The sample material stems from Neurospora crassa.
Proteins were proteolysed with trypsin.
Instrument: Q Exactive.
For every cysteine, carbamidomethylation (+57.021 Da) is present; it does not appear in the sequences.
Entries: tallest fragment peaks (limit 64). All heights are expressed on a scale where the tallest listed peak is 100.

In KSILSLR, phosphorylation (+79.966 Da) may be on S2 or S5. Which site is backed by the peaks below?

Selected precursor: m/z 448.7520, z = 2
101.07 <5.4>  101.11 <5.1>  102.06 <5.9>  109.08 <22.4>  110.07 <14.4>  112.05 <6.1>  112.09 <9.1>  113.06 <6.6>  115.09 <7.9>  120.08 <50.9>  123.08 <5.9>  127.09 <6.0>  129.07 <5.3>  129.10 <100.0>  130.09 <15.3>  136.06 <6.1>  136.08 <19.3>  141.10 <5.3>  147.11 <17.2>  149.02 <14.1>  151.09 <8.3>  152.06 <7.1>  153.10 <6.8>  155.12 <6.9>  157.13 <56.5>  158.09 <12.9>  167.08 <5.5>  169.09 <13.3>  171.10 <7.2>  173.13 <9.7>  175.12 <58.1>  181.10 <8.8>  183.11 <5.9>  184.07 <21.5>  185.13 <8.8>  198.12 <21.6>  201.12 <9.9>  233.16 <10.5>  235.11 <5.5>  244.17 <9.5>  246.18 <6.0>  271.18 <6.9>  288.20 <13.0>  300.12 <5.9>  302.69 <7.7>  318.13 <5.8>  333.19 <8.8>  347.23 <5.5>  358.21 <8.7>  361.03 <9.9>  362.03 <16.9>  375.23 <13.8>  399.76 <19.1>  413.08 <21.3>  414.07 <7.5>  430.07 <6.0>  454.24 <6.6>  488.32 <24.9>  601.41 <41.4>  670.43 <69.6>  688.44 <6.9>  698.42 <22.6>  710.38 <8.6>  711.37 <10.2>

The modification is assigned to S2: KS[+79.9663]ILSLR. y(3) at 375.23, y(4) at 488.32 and y(5) at 601.41 will fit S2 but will not fit S5.

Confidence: firm
Marked peaks:
ion	m/z
y(6)-H3PO4	670.43
y(1)	175.12
y(5)	601.41
y(4)	488.32
b(2)-H3PO4	198.12
parent-H3PO4²⁺	399.76
y(3)	375.23
y(2)	288.20
y(1)-NH3	158.09
imm(R-NH3)	112.09
y(3)-NH3	358.21
y(2)-NH3	271.18
a(1)	101.11